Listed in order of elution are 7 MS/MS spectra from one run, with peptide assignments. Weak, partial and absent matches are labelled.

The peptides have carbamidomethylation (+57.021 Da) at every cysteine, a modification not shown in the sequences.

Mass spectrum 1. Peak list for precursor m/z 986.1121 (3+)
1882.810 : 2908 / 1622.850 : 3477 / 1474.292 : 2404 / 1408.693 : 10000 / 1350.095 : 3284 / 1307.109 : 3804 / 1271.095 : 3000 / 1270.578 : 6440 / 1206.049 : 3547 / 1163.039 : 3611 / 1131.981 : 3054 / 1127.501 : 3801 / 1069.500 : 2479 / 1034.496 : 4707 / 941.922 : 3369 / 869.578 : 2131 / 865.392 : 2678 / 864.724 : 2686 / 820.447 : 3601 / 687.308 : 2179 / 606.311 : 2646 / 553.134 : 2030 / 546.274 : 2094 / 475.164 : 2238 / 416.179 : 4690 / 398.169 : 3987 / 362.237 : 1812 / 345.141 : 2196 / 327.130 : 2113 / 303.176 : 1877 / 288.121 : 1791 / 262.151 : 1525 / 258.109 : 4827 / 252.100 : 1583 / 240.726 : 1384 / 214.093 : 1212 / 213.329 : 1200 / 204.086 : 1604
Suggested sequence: GAESAESADAAIMNNDPNFTETIDESKK at M+1
Certainty: 80%
Competing matches: another sequence or form [20%]
Assignments: y3+ at 362.237, y5+ at 606.311, y7+ at 820.447, y12+ at 1408.693, y16++ at 941.922, y19++ at 1069.500, y22++ at 1206.049, y23++ at 1270.578, b3+ at 258.109, b4+ at 345.141, b5+ at 416.179, b4-H2O+ at 327.130, b5-H2O+ at 398.169, int(AES) at 288.121, int(MNND) at 475.164

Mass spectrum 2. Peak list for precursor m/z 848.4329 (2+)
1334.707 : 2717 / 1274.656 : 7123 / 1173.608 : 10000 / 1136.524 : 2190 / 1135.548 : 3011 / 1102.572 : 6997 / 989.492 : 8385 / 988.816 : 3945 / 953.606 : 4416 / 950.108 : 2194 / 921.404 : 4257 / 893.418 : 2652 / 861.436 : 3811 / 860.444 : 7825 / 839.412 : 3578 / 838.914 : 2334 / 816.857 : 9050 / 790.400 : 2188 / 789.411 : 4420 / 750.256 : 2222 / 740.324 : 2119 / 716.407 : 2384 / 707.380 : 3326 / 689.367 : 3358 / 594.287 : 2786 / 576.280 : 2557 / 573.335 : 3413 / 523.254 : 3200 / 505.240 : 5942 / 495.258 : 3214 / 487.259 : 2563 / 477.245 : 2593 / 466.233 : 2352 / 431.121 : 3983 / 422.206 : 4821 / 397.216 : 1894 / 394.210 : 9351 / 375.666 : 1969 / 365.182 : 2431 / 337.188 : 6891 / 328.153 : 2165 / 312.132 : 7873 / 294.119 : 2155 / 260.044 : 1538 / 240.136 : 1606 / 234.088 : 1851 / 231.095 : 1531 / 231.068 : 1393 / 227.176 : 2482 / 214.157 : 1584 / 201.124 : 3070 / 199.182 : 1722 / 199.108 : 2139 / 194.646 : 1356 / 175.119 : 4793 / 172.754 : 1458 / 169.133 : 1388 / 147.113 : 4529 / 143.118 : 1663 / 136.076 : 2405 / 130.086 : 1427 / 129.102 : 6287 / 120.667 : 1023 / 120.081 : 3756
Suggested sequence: GPD(-h2o)GLTALEATDNQAIK
Certainty: 80%
Competing matches: another sequence or form [20%]
Assignments: y1+ at 147.113, y5+ at 573.335, y7+ at 789.411, y8+ at 860.444, y9+ at 989.492, y10+ at 1102.572, y11+ at 1173.608, y12+ at 1274.656, b5+ at 422.206, b6+ at 523.254, b7+ at 594.287, b8+ at 707.380, y1-H2O+ at 129.102, y1-NH3+ at 130.086, b3-H2O+ at 234.088, b6-H2O+ at 505.240, b7-H2O+ at 576.280, b8-H2O+ at 689.367, a5+ at 394.210, a6+ at 495.258, int(PD(-h2o)GL) at 365.182, int(PD(-h2o)GLT) at 466.233

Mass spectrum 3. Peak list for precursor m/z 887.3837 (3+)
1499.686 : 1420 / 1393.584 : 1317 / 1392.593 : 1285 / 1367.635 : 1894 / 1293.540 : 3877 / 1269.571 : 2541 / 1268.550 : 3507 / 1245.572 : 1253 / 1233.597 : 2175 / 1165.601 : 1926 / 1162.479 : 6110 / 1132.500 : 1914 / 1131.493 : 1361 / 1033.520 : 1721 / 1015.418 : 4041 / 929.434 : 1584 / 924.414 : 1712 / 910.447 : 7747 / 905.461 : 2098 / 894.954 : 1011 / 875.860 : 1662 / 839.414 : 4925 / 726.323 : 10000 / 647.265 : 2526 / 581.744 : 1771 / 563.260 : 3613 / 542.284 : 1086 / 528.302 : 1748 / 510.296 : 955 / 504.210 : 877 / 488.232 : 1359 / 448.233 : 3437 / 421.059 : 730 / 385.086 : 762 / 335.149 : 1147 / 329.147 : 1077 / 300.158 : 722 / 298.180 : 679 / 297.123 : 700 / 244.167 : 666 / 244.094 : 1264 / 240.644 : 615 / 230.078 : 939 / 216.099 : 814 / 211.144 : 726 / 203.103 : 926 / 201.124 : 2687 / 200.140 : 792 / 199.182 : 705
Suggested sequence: none found

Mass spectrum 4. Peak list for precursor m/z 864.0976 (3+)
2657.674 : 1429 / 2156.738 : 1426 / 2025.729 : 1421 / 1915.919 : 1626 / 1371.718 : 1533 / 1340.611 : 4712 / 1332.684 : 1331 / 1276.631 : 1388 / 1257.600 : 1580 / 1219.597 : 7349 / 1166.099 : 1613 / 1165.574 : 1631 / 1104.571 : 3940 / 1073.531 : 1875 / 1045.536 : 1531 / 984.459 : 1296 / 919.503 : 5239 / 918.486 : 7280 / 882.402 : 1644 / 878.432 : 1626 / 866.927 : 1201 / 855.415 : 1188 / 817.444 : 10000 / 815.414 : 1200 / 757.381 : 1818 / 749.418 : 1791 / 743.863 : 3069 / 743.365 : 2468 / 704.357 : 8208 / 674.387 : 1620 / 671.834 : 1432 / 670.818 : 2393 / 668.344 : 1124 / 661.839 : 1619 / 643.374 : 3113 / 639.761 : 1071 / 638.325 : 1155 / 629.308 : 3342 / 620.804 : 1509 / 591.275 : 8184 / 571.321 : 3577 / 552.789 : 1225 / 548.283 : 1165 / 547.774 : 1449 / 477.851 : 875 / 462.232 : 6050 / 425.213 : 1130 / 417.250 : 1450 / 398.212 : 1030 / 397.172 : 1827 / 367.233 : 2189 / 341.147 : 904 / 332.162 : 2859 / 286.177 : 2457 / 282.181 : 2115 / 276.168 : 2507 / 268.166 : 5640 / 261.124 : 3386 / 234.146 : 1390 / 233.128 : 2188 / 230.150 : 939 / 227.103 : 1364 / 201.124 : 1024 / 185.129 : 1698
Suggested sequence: YPALTKPENQDIDWTLLEGETR at M+1
Certainty: 65%
Competing matches: YPALTKPEN(deam)QDIDWTLLEGETR [15%]; YPALTKPENQ(deam)DIDWTLLEGETR [5%]
Organism: Mus musculus
Assignments for the leading candidate: y2+ at 276.168, y4+ at 462.232, y5+ at 591.275, y6+ at 704.357, y7+ at 817.444, y8+ at 918.486, y9+ at 1104.571, y9++ at 552.789, y10+ at 1219.597, y11+ at 1332.684, y16+ at 1915.919, b2+ at 261.124, b3+ at 332.162, b6+ at 674.387, b11++ at 629.308, b13++ at 743.365, a2+ at 233.128, int(AL) at 185.129, int(PE) at 227.103, int(TK) at 230.150, int(ALT-H2O) at 268.166, int(PAL) at 282.181, int(ALT) at 286.177, int(PEN) at 341.147, b13++ 13C at 743.863

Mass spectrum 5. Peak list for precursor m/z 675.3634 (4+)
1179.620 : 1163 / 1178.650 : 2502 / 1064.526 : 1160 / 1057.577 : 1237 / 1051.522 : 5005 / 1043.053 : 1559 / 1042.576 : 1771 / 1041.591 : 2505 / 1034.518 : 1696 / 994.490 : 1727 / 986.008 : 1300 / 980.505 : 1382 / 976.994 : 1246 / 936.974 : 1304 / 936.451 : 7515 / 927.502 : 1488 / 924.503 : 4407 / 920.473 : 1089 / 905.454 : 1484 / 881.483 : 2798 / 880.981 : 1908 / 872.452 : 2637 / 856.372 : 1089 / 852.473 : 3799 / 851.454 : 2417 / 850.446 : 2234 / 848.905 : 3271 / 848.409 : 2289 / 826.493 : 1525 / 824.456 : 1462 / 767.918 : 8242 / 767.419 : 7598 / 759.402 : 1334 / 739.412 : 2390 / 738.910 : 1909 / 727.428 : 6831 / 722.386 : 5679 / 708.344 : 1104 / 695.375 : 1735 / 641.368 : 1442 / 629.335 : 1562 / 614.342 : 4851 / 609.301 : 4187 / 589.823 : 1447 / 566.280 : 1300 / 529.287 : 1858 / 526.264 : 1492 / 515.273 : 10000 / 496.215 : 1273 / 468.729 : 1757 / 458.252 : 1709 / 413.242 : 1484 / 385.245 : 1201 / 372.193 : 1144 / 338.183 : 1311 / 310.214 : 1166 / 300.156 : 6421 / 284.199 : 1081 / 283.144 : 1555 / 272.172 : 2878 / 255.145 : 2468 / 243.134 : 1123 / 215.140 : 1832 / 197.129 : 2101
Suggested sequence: DGVSHLIQSGGLGGLQHNTVLVGWPR at M+1
Certainty: 90%
Organism: Mus musculus
Assignments: y2+ at 272.172, y3+ at 458.252, y4+ at 515.273, y5+ at 614.342, y6+ at 727.428, y7+ at 826.493, y9+ at 1041.591, y10+ at 1178.650, y10++ at 589.823, y13++ at 738.910, y14++ at 767.419, y16++ at 852.473, y17++ at 880.981, y18++ at 924.503, b5+ at 496.215, b6+ at 609.301, b7+ at 722.386, b8+ at 850.446, b10+ at 994.490, b11+ at 1051.522, b11++ at 526.264, b20++ at 986.008, b21+++ at 695.375, y2-NH3+ at 255.145, b20-H2O++ at 976.994, int(SHL) at 338.183, y13++ 13C at 739.412, y14++ 13C at 767.918, b8+ 13C at 851.454, y17++ 13C at 881.483

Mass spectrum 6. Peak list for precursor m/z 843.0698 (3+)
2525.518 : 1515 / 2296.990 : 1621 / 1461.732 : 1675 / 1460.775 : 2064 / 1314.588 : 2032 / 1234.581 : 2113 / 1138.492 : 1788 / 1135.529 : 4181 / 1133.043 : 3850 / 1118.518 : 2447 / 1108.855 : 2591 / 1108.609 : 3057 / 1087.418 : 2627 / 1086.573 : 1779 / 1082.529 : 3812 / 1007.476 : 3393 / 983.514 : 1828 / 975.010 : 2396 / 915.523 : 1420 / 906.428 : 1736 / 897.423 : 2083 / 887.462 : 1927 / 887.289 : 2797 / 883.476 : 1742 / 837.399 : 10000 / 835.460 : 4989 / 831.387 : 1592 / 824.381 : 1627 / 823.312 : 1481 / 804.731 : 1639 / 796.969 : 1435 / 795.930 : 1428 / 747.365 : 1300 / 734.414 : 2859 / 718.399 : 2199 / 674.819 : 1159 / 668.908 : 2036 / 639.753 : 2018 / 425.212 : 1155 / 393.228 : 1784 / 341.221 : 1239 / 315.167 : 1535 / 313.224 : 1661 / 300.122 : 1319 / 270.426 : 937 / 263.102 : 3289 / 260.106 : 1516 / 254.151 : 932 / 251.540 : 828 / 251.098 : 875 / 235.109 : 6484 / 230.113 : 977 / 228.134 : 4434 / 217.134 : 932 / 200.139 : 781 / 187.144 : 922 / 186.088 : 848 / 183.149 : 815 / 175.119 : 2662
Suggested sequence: DFTSEQIDEILQNHTEIVFAR with a sodium ion in place of a proton (+21.982 Da) (unlocalised)
Certainty: 40%
Competing matches: another sequence or form [60%]
Assignments: y1+ at 175.119, y3+ at 393.228, y6+ at 734.414, y7+ at 835.460, y9+ at 1086.573, y18++ at 1082.529, y19++ at 1133.043, y20+++ at 804.731, b2+ at 263.102, b9+ at 1087.418, a2+ at 235.109, p-NH3+++ at 837.399

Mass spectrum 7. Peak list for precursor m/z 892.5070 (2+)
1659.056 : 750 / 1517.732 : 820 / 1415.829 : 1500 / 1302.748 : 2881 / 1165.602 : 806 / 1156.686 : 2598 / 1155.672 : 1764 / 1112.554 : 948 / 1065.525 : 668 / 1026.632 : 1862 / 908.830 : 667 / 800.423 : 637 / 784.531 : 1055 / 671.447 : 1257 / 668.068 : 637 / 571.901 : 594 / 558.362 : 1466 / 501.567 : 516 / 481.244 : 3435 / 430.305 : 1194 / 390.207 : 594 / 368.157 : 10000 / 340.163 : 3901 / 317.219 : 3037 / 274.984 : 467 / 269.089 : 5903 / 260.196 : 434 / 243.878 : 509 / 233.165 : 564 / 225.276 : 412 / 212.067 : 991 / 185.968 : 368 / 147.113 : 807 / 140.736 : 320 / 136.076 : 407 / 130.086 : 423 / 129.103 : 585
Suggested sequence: YGFLLLLKYPEVEAK at M+1
Certainty: 25%
Competing matches: VQIELGRRDSEIAGLK [15%]; another sequence or form [60%]
The fragments do not clearly separate these candidates.
Assignments for the leading candidate: y1+ at 147.113, y11+ at 1302.748, y12+ at 1415.829, b3+ at 368.157, b4+ at 481.244, y1-H2O+ at 129.103, y1-NH3+ at 130.086, a3+ at 340.163, imm Y at 136.076

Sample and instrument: The sample originates from Mus musculus. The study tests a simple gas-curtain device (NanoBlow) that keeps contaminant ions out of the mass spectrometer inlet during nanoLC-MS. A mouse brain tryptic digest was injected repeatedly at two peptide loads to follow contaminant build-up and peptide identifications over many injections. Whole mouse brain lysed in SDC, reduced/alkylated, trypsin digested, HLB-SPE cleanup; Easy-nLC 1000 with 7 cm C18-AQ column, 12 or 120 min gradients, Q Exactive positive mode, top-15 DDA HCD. Sample details: material: brain tryptic digest; dose: 100 ng peptide injected. For digestion, trypsin was used. Tandem mass spectra were obtained on Q Exactive by means of HCD fragmentation.